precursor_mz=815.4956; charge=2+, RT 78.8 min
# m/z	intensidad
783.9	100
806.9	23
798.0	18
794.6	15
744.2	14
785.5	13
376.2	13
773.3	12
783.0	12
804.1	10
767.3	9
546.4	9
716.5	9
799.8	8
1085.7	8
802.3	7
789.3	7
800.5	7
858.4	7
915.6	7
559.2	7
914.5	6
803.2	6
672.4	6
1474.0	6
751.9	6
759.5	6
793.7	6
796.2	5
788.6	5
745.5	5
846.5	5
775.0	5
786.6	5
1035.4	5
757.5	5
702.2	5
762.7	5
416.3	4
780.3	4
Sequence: (tmt)-AEEILEK(ac)GLK(tmt) (high)
Elemental formula: C68[13C]8H130N14[15N]2O22 | Intensity explained: 20% | Backbone bonds with an ion: 6 of 9 | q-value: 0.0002 | Order not shown by the fragments: A1-E3, G8-L9
Fragment matches:
y1	376.2
y3	546.4
b3	559.2
b4	672.4
y4	716.5
a5	757.5
b5-H2O	767.3
b5	785.5
b5 iso1	786.6
b6	914.5

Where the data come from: The material is from Homo sapiens. The sample: material: cells; health: high grade serous ovarian cancer; extract: acetyl-lysine peptide enrichment (acetylome); multiplexed conditions: cell line pairs (platinum-sensitive and resistant), carboplatin 8 h, 24 h or vehicle, plus bridge channel. Enzymatic digestion was performed using trypsin. For these measurements the instrument was Orbitrap Fusion and fragmentation was done by CID. Fragment m/z values are accurate only to about 0.5.